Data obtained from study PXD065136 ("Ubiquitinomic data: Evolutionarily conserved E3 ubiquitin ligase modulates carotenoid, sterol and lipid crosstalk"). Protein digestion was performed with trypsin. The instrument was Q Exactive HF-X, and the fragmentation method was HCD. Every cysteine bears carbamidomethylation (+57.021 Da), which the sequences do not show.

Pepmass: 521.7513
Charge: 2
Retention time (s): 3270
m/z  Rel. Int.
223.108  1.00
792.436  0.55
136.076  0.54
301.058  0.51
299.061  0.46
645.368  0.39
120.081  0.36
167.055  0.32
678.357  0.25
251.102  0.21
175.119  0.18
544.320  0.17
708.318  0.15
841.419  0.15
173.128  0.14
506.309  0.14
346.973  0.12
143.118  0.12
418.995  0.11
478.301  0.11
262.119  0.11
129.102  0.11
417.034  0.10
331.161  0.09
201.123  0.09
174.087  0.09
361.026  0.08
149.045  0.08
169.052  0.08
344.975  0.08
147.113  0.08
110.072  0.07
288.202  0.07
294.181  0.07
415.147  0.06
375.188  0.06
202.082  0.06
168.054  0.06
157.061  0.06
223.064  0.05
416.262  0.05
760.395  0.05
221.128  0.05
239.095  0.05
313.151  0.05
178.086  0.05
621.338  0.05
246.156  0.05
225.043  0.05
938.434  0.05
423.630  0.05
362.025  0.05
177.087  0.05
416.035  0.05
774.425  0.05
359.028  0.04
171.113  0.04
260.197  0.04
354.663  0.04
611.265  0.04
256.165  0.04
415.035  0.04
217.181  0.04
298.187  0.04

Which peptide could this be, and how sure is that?
1) NSYGDAFIR [99%]

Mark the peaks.
120.081 imm(F) | 136.076 imm(Y) | 174.087 a2+ | 175.119 y1+ | 202.082 b2+ | 288.202 y2+ | 506.309 y4+ | 621.338 y5+ | 678.357 y6+ | 841.419 y7+
Apparently also in the isolation window: SYFTQQLR (2+, m/z 521.77): 251.102 b2+ | 416.262 y3+ | 544.320 y4+ | 645.368 y5+ | 792.436 y6+